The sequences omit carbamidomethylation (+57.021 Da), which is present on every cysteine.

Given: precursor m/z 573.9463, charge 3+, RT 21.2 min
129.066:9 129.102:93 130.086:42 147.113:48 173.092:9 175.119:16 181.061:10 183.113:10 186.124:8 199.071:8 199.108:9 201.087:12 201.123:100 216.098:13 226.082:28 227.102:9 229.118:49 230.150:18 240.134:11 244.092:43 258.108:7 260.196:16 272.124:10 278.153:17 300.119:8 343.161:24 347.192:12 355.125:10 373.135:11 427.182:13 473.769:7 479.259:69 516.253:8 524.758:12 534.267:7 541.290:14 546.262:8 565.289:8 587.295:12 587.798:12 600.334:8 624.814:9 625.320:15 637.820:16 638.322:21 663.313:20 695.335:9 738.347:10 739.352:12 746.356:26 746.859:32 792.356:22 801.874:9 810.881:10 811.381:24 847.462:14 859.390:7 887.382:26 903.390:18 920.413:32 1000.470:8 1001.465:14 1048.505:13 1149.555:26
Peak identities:
147.113 → y1 +K
278.153 → y2 +M
534.267 → y4 +QQ
663.313 → y5 +E
792.356 → y6 +E
920.413 → y7 +Q
1048.505 → y8 +K
524.758 → y8++
1149.555 → y9 +T
624.814 → y10++ +V
746.356 → y12++ +NE
810.881 → y13++ +E
229.118 → b2 +VE
343.161 → b3 +N
129.102 → y1-H2O
130.086 → y1-NH3
903.390 → y7-NH3
801.874 → y13-H2O++
201.123 → a2
216.098 → internal-EN-CO
226.082 → internal-EN-H2O
230.150 → internal-TK
244.092 → internal-EN
258.108 → internal-QE
355.125 → internal-ENE-H2O
373.135 → internal-ENE
746.859 → y12++ 13C
ID: VENEVTKQEEQQMK (99%)
Modifications: none
Theoretical neutral mass: 1718.8145 Da
Precursor mass error: +1.5 ppm
Explained intensity: 60%
Cleavages seen: 12 of 13
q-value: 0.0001
Organism: Sparus aurata
Neutral mass: 1718.817 Da

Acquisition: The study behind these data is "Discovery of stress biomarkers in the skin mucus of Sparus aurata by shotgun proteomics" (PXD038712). The material is from Sparus aurata. Sample conditions: material: skin mucus; treatment: hypoxia. Proteolysis: trypsin. Analysis was carried out on Q Exactive.